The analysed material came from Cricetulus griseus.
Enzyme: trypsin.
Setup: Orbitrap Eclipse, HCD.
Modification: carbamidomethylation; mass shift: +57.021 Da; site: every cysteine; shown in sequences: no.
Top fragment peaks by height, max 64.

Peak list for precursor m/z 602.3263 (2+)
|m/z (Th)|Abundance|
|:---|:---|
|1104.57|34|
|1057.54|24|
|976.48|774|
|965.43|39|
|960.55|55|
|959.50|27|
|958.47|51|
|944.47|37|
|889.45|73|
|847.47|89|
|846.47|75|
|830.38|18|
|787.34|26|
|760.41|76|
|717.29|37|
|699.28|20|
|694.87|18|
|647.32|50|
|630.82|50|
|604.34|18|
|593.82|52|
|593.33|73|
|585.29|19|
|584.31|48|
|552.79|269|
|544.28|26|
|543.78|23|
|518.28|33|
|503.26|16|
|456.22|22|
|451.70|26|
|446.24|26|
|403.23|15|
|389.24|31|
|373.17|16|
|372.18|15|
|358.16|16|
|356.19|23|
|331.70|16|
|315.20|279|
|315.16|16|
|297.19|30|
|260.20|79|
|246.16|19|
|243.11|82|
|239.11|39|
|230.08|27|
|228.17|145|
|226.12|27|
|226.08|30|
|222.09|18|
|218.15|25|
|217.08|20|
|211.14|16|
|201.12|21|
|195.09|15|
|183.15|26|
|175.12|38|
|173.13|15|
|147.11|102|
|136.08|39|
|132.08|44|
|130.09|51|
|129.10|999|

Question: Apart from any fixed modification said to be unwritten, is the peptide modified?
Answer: No.

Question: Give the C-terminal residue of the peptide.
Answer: Lysine [K].

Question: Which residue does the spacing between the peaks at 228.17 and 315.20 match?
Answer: Spacing 87.03 -> serine (S), residue mass 87.03.

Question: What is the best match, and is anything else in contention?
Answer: VKSEIEEELK (near certain, 99%)

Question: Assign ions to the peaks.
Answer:
mz,ion
129.10,y1-H2O
976.48,y8
315.20,b3
552.79,y9^2
228.17,b2
147.11,y1
260.20,y2
760.41,y6
593.33,p-H2O^2
889.45,y7
593.82,p-NH3^2
958.47,y8-H2O
130.09,y1-NH3
647.32,y5
944.47,b8
1104.57,y9
518.28,y4
389.24,y3
297.19,b3-H2O
544.28,y9-NH3^2
1057.54,b9
543.78,y9-H2O^2
217.08,SE internal
315.16,y5-H2O^2
211.14,b2-NH3
372.18,EIE internal

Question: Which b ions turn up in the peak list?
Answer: b2, b3, b8 and b9.

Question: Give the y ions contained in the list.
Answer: y1, y2, y3, y4, y5, y6, y7, y8 and y9.